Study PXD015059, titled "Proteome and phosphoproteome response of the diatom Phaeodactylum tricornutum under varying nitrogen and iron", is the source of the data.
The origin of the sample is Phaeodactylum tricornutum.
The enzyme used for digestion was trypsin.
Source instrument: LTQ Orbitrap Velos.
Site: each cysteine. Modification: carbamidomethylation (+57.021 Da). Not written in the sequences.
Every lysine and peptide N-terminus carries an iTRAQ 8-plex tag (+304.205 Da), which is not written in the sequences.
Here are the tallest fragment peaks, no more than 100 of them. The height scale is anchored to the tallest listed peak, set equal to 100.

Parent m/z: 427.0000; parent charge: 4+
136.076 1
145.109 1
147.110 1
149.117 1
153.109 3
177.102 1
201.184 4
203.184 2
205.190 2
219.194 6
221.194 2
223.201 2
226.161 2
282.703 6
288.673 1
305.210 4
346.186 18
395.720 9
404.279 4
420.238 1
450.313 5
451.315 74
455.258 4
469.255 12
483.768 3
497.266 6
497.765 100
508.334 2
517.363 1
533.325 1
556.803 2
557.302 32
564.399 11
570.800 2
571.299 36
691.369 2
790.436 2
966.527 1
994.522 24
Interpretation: RDDVFGFLK
Probability: 99%
PTMs: only the fixed ones
Calculated mass: 1703.9820 Da
Precursor mass error: -6.5 ppm
Bonds covered: 7 of 8
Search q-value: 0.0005
Assignments:
  497.765 b6++
  451.315 y1
  571.299 b7++
  994.522 b6
  346.186 b3++
  469.255 b5++
  564.399 y2
  395.720 b4++
  282.703 y2++
  305.210 intact tag
  790.436 b4
  691.369 b3
  226.161 y1++
  288.673 b2++
  966.527 a6